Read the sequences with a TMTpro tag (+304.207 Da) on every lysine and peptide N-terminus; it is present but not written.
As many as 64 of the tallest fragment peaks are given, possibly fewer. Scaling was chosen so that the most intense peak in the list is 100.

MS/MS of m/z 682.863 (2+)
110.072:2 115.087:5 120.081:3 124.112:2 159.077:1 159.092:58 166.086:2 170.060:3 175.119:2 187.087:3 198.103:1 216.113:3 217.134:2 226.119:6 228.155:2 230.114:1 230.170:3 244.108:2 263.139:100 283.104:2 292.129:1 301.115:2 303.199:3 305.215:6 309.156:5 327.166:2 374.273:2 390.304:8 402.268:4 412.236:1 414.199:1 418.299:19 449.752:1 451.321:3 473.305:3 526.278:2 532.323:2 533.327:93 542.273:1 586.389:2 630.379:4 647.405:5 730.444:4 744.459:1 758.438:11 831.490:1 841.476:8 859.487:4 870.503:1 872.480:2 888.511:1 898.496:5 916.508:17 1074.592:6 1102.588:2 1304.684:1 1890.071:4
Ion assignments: 166.086 is y1+ +F, 263.139 is y2+ +P, 418.299 is b1+ +I, 533.327 is b2+ +D, 630.379 is b3+ +P, 758.438 is b4+ +Q, 859.487 is b5+ +T, 916.508 is b6+ +G, 1102.588 is b7+ +W, 841.476 is b5-H2O+, 898.496 is b6-H2O+, 390.304 is a1+, 730.444 is a4+, 831.490 is a5+, 888.511 is a6+, 1074.592 is a7+, 159.077 is internal TG, 216.113 is internal GW-CO, 226.119 is internal PQ, 230.114 is internal QT, 244.108 is internal GW, 309.156 is internal PQT-H2O, 327.166 is internal PQT, 120.081 is imm F, 159.092 is imm W, 305.215 is whole tag
Candidate peptides:
  IDPQTGWPF (99%)
Mods: only the fixed ones | Formula: C59[13C]7H94N12[15N]2O17 | Calculated monoisotopic mass: 1363.7097 Da | Explained intensity: 84% | Cleavages seen: 8 of 8 | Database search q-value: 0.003 | From protein: BAG family molecular chaperone regulator 3 (BAG3, O95817) | Protein positions: 30-38 | Organism: Homo sapiens | Residues whose order the peaks leave open: none

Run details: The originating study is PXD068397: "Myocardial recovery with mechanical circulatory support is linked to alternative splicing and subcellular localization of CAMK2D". The sample derives from Homo sapiens. The study seeks molecular signatures of myocardial recovery (reverse remodeling) after left ventricular assist device support in heart failure. Paired pre- and post-LVAD myocardial samples from responders and non-responders, plus non-failing control hearts, were profiled by RNA-seq and TMT proteomics and phosphoproteomics, with follow-up in rodent cardiomyocytes and engineered heart tissues. Enzymatic digestion was performed using trypsin. Instrument = Q Exactive HF-X. The peak lists were processed by MaxQuant, which moves fragments of known charge to their 1+ m/z.